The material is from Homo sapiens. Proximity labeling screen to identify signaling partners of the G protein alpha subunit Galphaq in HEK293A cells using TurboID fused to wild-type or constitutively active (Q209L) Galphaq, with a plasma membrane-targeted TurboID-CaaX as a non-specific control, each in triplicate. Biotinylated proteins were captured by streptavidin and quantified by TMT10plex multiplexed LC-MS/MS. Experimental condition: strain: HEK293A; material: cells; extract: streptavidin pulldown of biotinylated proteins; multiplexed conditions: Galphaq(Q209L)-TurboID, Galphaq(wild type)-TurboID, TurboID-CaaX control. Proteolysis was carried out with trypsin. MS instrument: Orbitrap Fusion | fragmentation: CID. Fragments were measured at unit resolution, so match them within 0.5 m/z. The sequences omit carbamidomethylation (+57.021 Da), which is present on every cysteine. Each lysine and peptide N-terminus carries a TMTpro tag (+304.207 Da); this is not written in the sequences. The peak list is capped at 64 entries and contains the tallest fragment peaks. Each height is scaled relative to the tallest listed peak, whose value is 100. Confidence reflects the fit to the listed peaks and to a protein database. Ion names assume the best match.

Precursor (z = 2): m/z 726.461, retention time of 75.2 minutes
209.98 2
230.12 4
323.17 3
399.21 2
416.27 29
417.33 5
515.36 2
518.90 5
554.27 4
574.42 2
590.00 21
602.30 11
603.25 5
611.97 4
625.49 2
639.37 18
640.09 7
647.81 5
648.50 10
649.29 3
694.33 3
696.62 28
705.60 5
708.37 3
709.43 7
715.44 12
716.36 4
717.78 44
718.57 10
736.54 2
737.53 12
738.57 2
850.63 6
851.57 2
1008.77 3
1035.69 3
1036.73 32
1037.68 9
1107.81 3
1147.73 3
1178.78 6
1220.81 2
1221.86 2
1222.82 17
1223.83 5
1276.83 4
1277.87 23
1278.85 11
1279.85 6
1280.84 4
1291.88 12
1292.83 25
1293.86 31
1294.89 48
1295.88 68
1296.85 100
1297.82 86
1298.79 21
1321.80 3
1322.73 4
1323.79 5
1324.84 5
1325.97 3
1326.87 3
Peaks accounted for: y4 416.27 | y6 +GE 602.30 | y7 +L 715.44 | b1 +K 737.53 | b2 +L 850.63 | b4 +GE 1036.73 | b4 2+ 518.90 | b5 +A 1107.81 | b6 +A 1178.78 | b6 2+ 590.00 | b7 +V 1277.87 | b7 2+ 639.37 | y4-NH3 399.21 | a4 1008.77 | p-H2O 2+ 717.78 | y4 isotope 417.33 | y6 isotope 603.25 | y7 isotope 716.36 | b1 isotope 738.57 | b2 isotope 851.57 | b4 isotope 1037.68 | b7 isotope 1278.85
Proposed peptide: KLGEAAVR (firm, 99%)
Modified residues: only the fixed ones; Chemical formula: C52[13C]14H116N14[15N]4O17; Matched intensity: 32%; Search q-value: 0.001; Protein: Methylcrotonoyl-CoA carboxylase subunit alpha, mitochondrial (MCCC1, Q96RQ3); Residues: 301-308; Protein's organism: Homo sapiens; Measured neutral mass: 1450.907 Da; Residues whose order the peaks leave open: G3-E4